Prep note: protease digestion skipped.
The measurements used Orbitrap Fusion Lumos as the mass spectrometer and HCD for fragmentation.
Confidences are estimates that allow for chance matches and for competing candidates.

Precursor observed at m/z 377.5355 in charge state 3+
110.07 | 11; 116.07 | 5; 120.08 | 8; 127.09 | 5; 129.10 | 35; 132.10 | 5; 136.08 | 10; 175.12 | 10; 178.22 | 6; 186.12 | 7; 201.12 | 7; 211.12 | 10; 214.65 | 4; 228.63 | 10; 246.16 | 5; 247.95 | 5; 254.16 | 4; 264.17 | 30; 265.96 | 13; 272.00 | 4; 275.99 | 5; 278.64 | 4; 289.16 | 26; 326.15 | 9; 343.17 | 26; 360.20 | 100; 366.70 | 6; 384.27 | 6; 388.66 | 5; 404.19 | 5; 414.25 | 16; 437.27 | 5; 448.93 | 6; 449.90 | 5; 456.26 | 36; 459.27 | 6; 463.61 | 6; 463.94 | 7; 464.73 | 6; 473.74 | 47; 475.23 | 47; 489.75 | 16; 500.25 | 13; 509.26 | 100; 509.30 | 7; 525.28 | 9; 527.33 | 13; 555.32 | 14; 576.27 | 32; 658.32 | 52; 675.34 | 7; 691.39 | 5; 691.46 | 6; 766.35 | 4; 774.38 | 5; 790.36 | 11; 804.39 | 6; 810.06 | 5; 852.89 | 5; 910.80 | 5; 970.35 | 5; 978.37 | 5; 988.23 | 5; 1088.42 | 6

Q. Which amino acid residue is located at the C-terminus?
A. A (alanine).

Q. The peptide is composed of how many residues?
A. Peptide length = 10 residues.

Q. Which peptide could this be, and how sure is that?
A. IARDVTDNRA - confident, 99%

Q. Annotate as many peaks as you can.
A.
246.16  y2
360.20  y3
475.23  y4
576.27  y5
675.34  y6
790.36  y7
473.74  y8 2+
509.26  y9 2+
456.26  b4
228.63  b4 2+
555.32  b5
343.17  y3-NH3
658.32  y6-NH3
464.73  y8-H2O 2+
500.25  y9-H2O 2+
527.33  a5
201.12  internal VT

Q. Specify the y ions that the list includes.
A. y2, y3, y4, y5, y6, y7, y8 and y9.